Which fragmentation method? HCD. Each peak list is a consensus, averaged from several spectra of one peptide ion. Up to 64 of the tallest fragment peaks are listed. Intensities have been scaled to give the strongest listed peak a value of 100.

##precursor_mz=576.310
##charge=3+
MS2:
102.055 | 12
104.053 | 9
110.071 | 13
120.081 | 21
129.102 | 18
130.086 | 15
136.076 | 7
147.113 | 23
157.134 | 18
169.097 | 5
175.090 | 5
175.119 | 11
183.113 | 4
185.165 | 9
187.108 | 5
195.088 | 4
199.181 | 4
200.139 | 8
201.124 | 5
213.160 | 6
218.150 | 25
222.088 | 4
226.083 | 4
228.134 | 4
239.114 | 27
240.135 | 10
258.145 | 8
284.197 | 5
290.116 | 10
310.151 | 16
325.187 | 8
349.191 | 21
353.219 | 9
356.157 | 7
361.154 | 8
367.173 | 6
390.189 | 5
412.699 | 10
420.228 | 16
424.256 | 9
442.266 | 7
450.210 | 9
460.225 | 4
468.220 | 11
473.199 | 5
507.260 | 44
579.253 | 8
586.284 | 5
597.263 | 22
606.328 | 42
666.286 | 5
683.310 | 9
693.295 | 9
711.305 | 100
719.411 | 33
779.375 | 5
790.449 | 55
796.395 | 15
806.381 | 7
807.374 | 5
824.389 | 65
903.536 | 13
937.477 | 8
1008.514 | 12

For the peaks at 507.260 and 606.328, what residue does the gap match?
Observed difference: 99.068. Matching residue: valine (V). Residue mass: 99.068.

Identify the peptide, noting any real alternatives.
THAGTENLLALVSAMAK, 0.99

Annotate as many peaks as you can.
147.113 [y1], 218.150 [y2], 349.191 [y3], 420.228 [y4], 507.260 [y5], 606.328 [y6], 719.411 [y7], 790.449 [y8], 903.536 [y9], 239.114 [b2], 310.151 [b3], 367.173 [b4], 468.220 [b5], 597.263 [b6], 711.305 [b7], 356.157 [b7^2], 824.389 [b8], 412.699 [b8^2], 937.477 [b9], 1008.514 [b10], 129.102 [y1-18], 130.086 [y1-17], 200.139 [y2-18], 201.124 [y2-17], 450.210 [b5-18], 579.253 [b6-18], 693.295 [b7-18], 806.381 [b8-18], 683.310 [a7], 796.395 [a8], 169.097 [int(VS-18)], 185.165 [int(LV-28)], 187.108 [int(VS)], 213.160 [int(LV)], 228.134 [int(NL)], 240.135 [int(VSA-18)], 258.145 [int(VSA)], 284.197 [int(ALV)], 290.116 [int(SAM)], 361.154 [int(SAMA)], 102.055 [immonium E], 104.053 [immonium M], 110.071 [immonium H], 807.374 [b8-18 isotope]

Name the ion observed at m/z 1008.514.
That peak, m/z 1008.514, is b10: the first 10 residues (THAGTENLLA), charge 1+.

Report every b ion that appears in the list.
b2, b3, b4, b5, b6, b7, b8, b9 and b10.

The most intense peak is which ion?
Peak at m/z 711.305, assigned b7: the first 7 residues (THAGTEN), charge 1+.